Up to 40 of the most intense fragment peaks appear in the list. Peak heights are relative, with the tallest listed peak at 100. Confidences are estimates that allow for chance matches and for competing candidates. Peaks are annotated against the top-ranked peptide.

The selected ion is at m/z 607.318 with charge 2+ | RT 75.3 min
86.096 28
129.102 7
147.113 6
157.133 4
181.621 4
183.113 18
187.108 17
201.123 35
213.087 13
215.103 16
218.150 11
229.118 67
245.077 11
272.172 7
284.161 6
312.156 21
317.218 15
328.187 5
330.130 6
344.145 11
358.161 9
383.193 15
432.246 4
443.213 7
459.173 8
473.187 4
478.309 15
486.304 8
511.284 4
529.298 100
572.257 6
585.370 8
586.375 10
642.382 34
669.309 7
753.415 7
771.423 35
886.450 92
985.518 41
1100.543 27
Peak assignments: {"147.113": "y1", "218.150": "y2", "317.218": "y3", "432.246": "y4", "529.298": "y5", "642.382": "y6", "771.423": "y7", "886.450": "y8", "985.518": "y9", "1100.543": "y10", "229.118": "b2", "328.187": "b3", "443.213": "b4", "572.257": "b5", "129.102": "y1-H2O", "511.284": "y5-H2O", "753.415": "y7-H2O", "201.123": "a2", "187.108": "DV-CO internal", "213.087": "PD internal", "215.103": "DV internal", "245.077": "DE internal", "312.156": "PDV internal", "330.130": "DVD internal", "344.145": "VDE internal", "358.161": "DEL internal", "383.193": "PDVA internal", "459.173": "DVDE internal", "86.096": "imm(L/I)"}
First choice: LDVDELPDVAK (prob. 0.99)
Modified residues: none
Chemical formula: C53H88N12O20
Bonds covered: 10 of 10

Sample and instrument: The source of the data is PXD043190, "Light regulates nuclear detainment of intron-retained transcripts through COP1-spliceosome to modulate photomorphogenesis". Organism of origin: Arabidopsis thaliana. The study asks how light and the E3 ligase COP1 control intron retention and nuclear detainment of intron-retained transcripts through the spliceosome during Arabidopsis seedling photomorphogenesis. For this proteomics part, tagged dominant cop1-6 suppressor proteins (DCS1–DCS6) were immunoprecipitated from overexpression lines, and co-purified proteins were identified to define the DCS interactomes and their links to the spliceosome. Recorded for this sample: genotype: DCS3 overexpression (HA tag); treatment: immunoprecipitation bait DCS3 (HA tag). The proteins had been digested by trypsin. Instrument and fragmentation method: Orbitrap Fusion, HCD.